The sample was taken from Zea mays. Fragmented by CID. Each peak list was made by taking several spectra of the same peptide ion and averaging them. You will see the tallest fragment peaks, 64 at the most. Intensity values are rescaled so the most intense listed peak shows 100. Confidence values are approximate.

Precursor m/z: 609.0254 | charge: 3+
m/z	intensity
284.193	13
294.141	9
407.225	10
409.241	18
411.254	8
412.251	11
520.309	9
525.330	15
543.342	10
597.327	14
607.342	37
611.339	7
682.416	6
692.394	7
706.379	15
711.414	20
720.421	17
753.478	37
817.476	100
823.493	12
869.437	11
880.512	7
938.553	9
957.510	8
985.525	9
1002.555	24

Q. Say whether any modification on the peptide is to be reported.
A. Yes, it is modified: oxidation on M18.

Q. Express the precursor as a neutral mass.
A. (m/z − 1.00728) × 3 = 1824.054 Da.

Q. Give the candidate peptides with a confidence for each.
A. {"VAILGAAGGIGQPLSLLM[Oxidation]K": "almost certain, 99%"}

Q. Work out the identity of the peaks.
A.
- b3, 284.193
- y2, 294.141
- y3, 407.225
- y7++, 409.241
- int. PLSL, 411.254
- y4, 520.309
- b6, 525.330
- y5-CH4SO, 543.342
- y5, 607.342
- b9-H2O, 692.394
- y15-NH3++, 706.379
- y6, 720.421
- y7-CH4SO, 753.478
- y7, 817.476
- b10, 823.493
- b11, 880.512
- y9-CH4SO, 938.553
- y9-NH3, 985.525
- y9, 1002.555

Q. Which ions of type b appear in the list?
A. b3, b6, b10 and b11.

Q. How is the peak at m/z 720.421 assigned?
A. Identity of m/z 720.421: y6 - the last 6 residues (LSLLMK), charge 1+.